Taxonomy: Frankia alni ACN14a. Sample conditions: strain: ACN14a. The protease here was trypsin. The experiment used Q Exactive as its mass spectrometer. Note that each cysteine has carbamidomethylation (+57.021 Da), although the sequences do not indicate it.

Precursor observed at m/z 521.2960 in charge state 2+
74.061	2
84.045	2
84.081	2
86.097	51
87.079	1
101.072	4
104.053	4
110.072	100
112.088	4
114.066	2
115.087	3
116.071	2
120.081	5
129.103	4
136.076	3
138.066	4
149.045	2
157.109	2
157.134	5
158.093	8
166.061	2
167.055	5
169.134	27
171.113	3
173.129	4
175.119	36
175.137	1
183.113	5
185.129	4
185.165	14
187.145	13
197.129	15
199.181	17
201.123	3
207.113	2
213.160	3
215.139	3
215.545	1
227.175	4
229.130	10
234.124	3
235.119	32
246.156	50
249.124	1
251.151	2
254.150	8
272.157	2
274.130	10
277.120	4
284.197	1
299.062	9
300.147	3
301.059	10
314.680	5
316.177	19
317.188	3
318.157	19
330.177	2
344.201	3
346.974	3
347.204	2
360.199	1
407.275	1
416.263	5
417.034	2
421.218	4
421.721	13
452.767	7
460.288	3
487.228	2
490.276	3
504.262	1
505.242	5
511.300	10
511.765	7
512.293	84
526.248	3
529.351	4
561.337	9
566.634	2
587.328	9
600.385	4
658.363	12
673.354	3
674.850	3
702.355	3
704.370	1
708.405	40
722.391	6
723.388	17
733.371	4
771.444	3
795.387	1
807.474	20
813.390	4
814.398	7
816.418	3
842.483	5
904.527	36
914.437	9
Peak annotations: {"y1": 175.119, "y2": 246.156, "y3": 347.204, "y4": 460.288, "y5": 561.337, "y6": 708.405, "y7": 807.474, "y8": 904.527, "y8^2": 452.767, "b2": 235.119, "y1-18": 157.109, "y1-17": 158.093, "y2-17": 229.130, "y3-17": 330.177, "b3-18": 316.177, "precursor-18^2": 512.293, "internal-PV-28": 169.134, "internal-TL-28": 187.145, "internal-PV": 197.129, "internal-TL": 215.139, "internal-FT": 249.124, "imm T": 74.061, "imm L/I": 86.097, "imm H": 110.072, "imm R-17": 112.088, "imm F": 120.081}
Proposed peptide: HPVFTLTAR (99%)
Calculated mass: 1040.5767 Da
Precursor error: +0.7 ppm
Explained intensity: 62%
Bond coverage: 8 of 8
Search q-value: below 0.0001
Organism: Frankia alni
Measured neutral mass: 1040.577 Da
Probable second peptide in the scan: VTALAGGIGGAR [z=2] - b2 201.123, y4 360.199, y7 587.328, y8 658.363, y9 771.444, y10 842.483